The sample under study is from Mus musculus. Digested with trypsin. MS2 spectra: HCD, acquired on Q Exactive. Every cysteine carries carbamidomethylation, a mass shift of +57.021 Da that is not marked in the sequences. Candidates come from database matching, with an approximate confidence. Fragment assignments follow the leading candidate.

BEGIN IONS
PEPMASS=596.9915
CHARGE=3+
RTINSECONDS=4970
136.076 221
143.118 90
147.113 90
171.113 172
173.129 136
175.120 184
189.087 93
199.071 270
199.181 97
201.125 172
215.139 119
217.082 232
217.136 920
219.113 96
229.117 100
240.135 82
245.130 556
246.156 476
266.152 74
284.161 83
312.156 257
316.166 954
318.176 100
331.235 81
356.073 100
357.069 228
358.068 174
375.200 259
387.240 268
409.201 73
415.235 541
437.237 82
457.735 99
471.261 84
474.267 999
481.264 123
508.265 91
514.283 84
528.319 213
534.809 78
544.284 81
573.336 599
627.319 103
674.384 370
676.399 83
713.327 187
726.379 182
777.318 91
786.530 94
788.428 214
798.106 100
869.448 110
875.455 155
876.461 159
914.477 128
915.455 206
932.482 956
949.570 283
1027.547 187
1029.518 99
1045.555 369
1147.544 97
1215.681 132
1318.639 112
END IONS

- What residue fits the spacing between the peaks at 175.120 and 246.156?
  With a residue mass of 71.037, alanine (A) matches the gap of 71.036.

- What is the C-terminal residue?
  It is arginine (R).

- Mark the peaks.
  175.120 is y1, 246.156 is y2, 375.200 is y3, 474.267 is y4, 573.336 is y5, 674.384 is y6, 788.428 is y7, 875.455 is y8, 932.482 is y9, 1215.681 is y12, 217.082 is b2, 914.477 is y9-H2O, 915.455 is y9-NH3, 457.735 is y9-H2O²⁺, 1027.547 is y10-H2O, 514.283 is y10-H2O²⁺, 199.071 is b2-H2O, 312.156 is b3-H2O, 627.319 is b6-H2O, 726.379 is b7-H2O, 189.087 is a2, 143.118 is internal AV-CO, 171.113 is internal AV, 173.129 is internal SI-CO, 201.125 is internal SI, 217.136 is internal PF-CO, 219.113 is internal FA, 229.117 is internal VE, 245.130 is internal PF, 316.166 is internal PFA, 415.235 is internal PFAV, 528.319 is internal PFAVI, 876.461 is y8+i

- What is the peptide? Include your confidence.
  ESIPFAVIGSNTVVEAR, probability 99%

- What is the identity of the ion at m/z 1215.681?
  The ion y12 gives the peak at m/z 1215.681; it corresponds to the last 12 residues (AVIGSNTVVEAR), charge 1+.

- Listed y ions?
  y1, y2, y3, y4, y5, y6, y7, y8, y9 and y12.

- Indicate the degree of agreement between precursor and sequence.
  The calculated m/z is 596.9879, so the error is +6.1 ppm.